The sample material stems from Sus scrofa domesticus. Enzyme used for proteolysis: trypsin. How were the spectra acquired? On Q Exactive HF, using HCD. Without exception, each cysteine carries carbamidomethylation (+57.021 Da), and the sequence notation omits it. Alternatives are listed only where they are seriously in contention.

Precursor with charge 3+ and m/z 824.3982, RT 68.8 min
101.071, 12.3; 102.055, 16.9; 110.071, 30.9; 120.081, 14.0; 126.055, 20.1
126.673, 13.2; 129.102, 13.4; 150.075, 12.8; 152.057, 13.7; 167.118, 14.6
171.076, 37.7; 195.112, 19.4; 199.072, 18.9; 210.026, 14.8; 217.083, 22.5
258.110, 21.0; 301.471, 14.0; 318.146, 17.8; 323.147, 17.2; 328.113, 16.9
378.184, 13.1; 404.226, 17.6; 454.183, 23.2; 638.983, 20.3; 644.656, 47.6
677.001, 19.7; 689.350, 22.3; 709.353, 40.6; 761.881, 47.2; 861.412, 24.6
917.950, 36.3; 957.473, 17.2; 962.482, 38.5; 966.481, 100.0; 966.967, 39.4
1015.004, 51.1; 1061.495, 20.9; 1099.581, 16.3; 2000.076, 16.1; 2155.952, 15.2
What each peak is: 101.071 = Q immonium, 102.055 = a1, 110.071 = H immonium, 167.118 = int. PP-CO, 195.112 = int. PP, 199.072 = b2-H2O, 217.083 = b2, 328.113 = b3-H2O, 404.226 = y3, 689.350 = y6, 709.353 = y20^3+, 761.881 = y14^2+, 917.950 = y17^2+, 957.473 = y18-H2O^2+, 962.482 = y9, 966.481 = y18^2+, 1015.004 = y19^2+
Sequence: [+42.0106]-SSEPPPPSQPPTHQSSVGLDTQR (confidence 90%)
Modifications: acetylation on the N-terminus | Chemical formula: C104H163N31O39 | Theoretical neutral mass: 2470.1724 Da | Error: +0.1 ppm | Cleavages seen: 9 of 22 | Protein: Calcium regulated heat stable protein 1 (CARHSP1, A0A8D1TKH8) | Observed mass: 2470.173 Da | Residues whose order the peaks leave open: S1-S2, P7-Q9, P10-Q14, S15-V17, G18-D20, T21-R23